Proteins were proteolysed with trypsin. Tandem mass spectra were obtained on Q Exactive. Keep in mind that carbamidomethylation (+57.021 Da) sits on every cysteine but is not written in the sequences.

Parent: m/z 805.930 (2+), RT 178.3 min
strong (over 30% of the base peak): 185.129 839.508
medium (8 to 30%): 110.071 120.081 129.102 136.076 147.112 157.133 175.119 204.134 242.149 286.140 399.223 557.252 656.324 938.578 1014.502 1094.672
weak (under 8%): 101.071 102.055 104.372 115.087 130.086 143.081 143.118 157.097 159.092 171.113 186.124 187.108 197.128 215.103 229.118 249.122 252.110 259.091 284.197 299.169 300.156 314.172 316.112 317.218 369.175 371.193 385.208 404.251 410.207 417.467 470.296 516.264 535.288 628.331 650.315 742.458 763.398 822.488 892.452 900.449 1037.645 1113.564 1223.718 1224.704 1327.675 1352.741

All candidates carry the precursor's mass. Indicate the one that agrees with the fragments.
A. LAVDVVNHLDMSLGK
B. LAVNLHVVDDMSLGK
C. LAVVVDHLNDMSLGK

Choice A (LAVDVVNHLDMSLGK).

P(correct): 0.99
Annotation: 110.07 = immonium H, 129.10 = y_1-H2O, 130.09 = y_1-NH3, 147.11 = y_1, 157.13 = a_2, 185.13 = b_2, 186.12 = y_2-H2O, 187.11 = y_2-NH3, 204.13 = y_2, 284.20 = b_3, 286.14 = int AVD, 314.17 = int VDV, 317.22 = y_3, 385.21 = int AVDV, 399.22 = b_4, 404.25 = y_4, 535.29 = y_5, 650.32 = y_6, 763.40 = y_7, 900.45 = y_8, 1014.50 = y_9, 1113.56 = y_10, 1327.68 = y_12